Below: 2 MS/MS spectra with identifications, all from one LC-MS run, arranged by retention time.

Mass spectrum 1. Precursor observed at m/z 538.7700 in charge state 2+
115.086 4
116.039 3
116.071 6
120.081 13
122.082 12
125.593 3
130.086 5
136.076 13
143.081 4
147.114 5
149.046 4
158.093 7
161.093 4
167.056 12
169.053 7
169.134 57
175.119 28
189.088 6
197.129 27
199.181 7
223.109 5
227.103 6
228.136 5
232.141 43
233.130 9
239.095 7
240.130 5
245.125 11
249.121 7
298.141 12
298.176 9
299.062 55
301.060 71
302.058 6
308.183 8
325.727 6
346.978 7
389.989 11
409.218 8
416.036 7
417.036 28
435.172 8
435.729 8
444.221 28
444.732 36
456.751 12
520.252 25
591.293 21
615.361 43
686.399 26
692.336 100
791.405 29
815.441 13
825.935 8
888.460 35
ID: STPVTFPDGR
How sure: good
PTMs: none
Calculated monoisotopic mass: 1075.5298 Da
Precursor neutral mass: 1075.525 Da
Fragment assignments: {"120.08": "imm. F", "158.09": "y1-NH3+", "161.09": "a2+", "175.12": "y1+", "189.09": "b2+", "232.14": "y2+", "298.18": "TPV internal", "435.73": "y8-H2O++", "444.22": "y4+", "444.73": "y8++", "591.29": "y5+", "692.34": "y6+", "791.41": "y7+", "888.46": "y8+"}

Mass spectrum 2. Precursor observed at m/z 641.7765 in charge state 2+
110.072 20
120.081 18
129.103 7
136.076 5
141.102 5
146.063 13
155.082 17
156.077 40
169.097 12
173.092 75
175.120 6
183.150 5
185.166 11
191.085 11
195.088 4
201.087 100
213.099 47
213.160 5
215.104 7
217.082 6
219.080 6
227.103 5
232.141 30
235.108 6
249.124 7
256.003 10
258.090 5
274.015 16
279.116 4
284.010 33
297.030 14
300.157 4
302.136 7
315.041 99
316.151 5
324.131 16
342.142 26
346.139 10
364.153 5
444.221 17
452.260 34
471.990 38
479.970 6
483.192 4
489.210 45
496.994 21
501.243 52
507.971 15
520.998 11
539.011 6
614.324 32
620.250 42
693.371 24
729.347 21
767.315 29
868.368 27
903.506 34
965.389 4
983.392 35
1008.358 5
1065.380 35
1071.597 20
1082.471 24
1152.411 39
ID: AEVDTFMFEGH
How sure: firm
PTMs: none
Calculated monoisotopic mass: 1281.5336 Da
Precursor neutral mass: 1281.538 Da
Fragment assignments: {"110.07": "imm. H", "120.08": "imm. F", "156.08": "y1+", "173.09": "a2+", "195.09": "y2-H2O+", "201.09": "b2+", "213.10": "y2+", "215.10": "VD internal", "217.08": "DT internal", "249.12": "TF internal", "279.12": "FM internal", "300.16": "b3+", "316.15": "VDT internal", "324.13": "y3-H2O+", "342.14": "y3+", "346.14": "DTF-H2O internal", "364.15": "DTF internal", "483.19": "y8-H2O++", "489.21": "y4+", "620.25": "y5+", "767.32": "y6+", "868.37": "y7+", "965.39": "y8-H2O+", "983.39": "y8+", "1082.47": "y9+"}

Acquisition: Material from Homo sapiens was analysed. Precursors were fragmented using HCD.